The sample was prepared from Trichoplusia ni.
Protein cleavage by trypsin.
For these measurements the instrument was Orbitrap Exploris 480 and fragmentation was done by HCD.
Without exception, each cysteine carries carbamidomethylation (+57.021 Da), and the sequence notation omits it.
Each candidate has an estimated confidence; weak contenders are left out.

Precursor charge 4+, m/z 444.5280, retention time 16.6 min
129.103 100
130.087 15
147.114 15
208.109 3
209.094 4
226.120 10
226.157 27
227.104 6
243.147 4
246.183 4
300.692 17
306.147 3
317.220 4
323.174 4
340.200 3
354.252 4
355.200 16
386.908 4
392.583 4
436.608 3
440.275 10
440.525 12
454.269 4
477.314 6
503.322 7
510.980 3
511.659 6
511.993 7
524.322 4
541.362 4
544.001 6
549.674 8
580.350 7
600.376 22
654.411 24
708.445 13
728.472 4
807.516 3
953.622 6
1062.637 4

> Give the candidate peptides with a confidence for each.
KNPKPEKPKKPSVAVK [confident]

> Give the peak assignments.
129.103: y1-H2O
130.087: y1-NH3
147.114: y1
209.094: internal-PE-H2O
226.120: b2-NH3
226.157: internal-PK
227.104: internal-PE
243.147: b2
246.183: y2
300.692: y6++
317.220: y3
323.174: b3-NH3
340.200: b3
354.252: internal-KPK
355.200: internal-KPE
392.583: b10+++
436.608: y12+++
440.275: p-NH3++++
440.525: p-NH3++++ iso1
454.269: internal-PSVAV
477.314: y9++
503.322: y5
511.659: y14+++
511.993: y14+++ iso1
524.322: b9++
541.362: y10++
549.674: y15+++
580.350: internal-PKPEK
600.376: y6
654.411: y12++
708.445: internal-PEKPKK
728.472: y7
953.622: y9

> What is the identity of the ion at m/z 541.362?
Peak m/z 541.362 -> y10++: the last 10 residues (KPKKPSVAVK), charge 2+.

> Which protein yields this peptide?
Large ribosomal subunit protein eL6 (LOC113503104, A0A7E5WJ27), residues 58 to 73.